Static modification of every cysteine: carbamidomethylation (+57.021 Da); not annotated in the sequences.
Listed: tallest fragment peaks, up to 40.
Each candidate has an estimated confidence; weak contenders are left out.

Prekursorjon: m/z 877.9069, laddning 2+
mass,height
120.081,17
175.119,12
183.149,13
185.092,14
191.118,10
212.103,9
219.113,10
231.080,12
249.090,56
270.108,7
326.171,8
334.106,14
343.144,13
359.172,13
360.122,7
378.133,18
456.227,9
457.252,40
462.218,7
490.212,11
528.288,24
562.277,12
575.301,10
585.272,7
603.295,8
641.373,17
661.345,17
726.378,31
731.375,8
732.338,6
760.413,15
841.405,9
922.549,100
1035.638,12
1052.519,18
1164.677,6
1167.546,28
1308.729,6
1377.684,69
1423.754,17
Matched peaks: y1 +R (175.119), y4 +QQM (562.277), y5 +V (661.345), y6 +V (760.413), y8 +EY (1052.519), y9 +D (1167.546), y11 +PI (1377.684), b2 +M[+15.9949]T (249.090), b3 +E (378.133), b2-CH4SO (185.092), b2-H2O (231.080), b3-H2O (360.122), internal-PID (326.171)
Proposed peptide: M[+15.9949]TEPIDEYVVQQMR
Estimated probability: 0.99
Other candidates: none in contention
PTMs: oxidation on M1 | Molecular formula: C74H119N19O26S2 | Mass error: -1.3 ppm | Explained intensity: 40% | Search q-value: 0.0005 | Cleavage: one end was not made by the enzyme | Residues whose order the peaks leave open: M1-T2, P4-I5, E7-Y8, Q11-M13

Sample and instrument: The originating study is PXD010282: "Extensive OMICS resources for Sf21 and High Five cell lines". The study covers Spodoptera frugiperda and Trichoplusia ni. Sample conditions: strain: Sf21; material: cells; extract: tryptic peptides, high pH reversed-phase prefractionated; method: MaxQuant Andromeda peak list, HCD FTMS. Protease: trypsin. Where isotope peaks gave a fragment's charge, it was converted to its singly charged m/z.